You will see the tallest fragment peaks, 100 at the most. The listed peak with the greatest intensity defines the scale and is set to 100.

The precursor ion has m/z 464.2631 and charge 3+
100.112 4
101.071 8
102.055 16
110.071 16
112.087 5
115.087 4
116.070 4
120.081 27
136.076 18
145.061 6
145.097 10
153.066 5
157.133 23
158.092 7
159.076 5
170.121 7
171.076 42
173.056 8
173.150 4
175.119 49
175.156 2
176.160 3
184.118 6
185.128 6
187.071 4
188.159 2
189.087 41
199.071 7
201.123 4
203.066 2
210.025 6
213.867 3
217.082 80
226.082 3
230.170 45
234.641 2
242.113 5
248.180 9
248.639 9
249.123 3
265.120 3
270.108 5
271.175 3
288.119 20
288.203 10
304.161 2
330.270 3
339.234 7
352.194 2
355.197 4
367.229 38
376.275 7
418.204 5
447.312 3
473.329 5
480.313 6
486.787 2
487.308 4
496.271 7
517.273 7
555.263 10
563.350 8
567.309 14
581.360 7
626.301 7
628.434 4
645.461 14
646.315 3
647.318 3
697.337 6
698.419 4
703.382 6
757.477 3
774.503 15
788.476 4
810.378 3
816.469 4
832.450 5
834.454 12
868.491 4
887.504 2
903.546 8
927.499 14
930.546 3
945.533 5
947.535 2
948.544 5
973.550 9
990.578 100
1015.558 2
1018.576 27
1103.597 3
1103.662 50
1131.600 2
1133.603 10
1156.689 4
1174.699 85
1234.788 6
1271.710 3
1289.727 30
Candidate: TDAISEEK[+229.1629]LR
Estimated confidence: 0.99
Chemical formula: C56[13C]4H104N15[15N]O21
Precursor mass error: +0.6 ppm
Share of listed intensity explained: 58%
Backbone bonds with an ion: 9 of 9
Source protein: Small COPII coat GTPase SAR1A (SAR1A, Q9NR31)
Taxon: Homo sapiens
Explained peaks: {"102.055": "imm. E", "112.087": "imm. R-NH3", "157.133": "int(AI-CO)", "158.092": "y1-NH3", "159.076": "int(DA-CO)", "175.119": "y1", "185.128": "int(AI)", "187.071": "int(DA)", "189.087": "a2", "199.071": "b2-H2O", "201.123": "int(IS)", "217.082": "b2", "230.170": "cleaved tag", "270.108": "b3-H2O", "271.175": "y2-NH3", "288.119": "b3", "288.203": "y2", "486.787": "y6-H2O²⁺", "487.308": "int(EK[+229.1629])", "628.434": "y3-NH3", "645.461": "y3", "703.382": "int(SEEK[+229.1629])", "757.477": "y4-NH3", "774.503": "y4", "903.546": "y5", "973.550": "y6-NH3", "990.578": "y6", "1103.662": "y7", "1156.689": "y8-H2O", "1174.699": "y8", "1271.710": "y9-H2O", "1289.727": "y9"}

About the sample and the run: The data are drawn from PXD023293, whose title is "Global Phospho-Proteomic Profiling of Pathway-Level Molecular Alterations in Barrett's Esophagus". The biological source of the sample is Homo sapiens. Sample details: material: esophageal biopsy; multiplexed: Barrett's esophagus, paired adjacent normal and non-Barrett's control biopsies. Protease for the digest: trypsin. Note that the instrument was Q Exactive HF-X. The software merged each recognised isotope cluster into one peak at charge 1.